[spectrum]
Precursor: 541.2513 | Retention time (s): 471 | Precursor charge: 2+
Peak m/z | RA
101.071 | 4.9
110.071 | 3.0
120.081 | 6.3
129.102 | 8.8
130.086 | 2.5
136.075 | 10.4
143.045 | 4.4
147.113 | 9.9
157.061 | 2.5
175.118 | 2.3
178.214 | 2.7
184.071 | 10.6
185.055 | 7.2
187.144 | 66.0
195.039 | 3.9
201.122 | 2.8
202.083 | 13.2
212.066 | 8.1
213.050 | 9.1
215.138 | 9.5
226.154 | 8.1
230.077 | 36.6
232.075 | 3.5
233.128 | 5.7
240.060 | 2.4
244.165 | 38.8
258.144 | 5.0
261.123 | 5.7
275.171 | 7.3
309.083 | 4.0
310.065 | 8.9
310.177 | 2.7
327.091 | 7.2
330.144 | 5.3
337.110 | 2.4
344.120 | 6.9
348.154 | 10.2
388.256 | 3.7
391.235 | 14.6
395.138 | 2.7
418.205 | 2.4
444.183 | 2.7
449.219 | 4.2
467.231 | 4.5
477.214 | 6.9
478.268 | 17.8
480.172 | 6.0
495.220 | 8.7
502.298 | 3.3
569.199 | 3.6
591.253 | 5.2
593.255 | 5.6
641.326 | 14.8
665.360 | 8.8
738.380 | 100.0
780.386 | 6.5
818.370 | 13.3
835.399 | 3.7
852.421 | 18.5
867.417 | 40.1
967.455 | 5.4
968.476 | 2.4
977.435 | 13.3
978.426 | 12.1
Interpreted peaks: 147.113 (y1 +K), 244.165 (y2 +P), 391.235 (y3 +F), 478.268 (y4 +S), 641.326 (y5 +Y), 738.380 (y6 +P), 852.421 (y7 +N), 967.455 (y8 +D), 230.077 (b2 +ND), 344.120 (b3 +N), 129.102 (y1-H2O), 130.086 (y1-NH3), 226.154 (y2-H2O), 835.399 (y7-NH3), 418.205 (y7-NH3^2+), 212.066 (b2-H2O), 213.050 (b2-NH3), 327.091 (b3-NH3), 202.083 (a2), 233.128 (internal PY-CO), 261.123 (internal PY), 330.144 (internal PYS-H2O), 348.154 (internal PYS), 495.220 (internal PYSF), 120.081 (Imm-F), 136.075 (Imm-Y)
First choice: NDNPYSFPK
How sure: very high, 99%
Modifications: none; Formula: C49H68N12O16; Monoisotopic mass: 1080.4876 Da; Error: +0.4 ppm; Bonds covered: 8 of 8; Residues whose order the peaks leave open: none

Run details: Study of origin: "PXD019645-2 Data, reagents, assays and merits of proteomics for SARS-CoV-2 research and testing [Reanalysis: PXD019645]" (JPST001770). The protease used was trypsin. Acquisition was done on Orbitrap Fusion Lumos.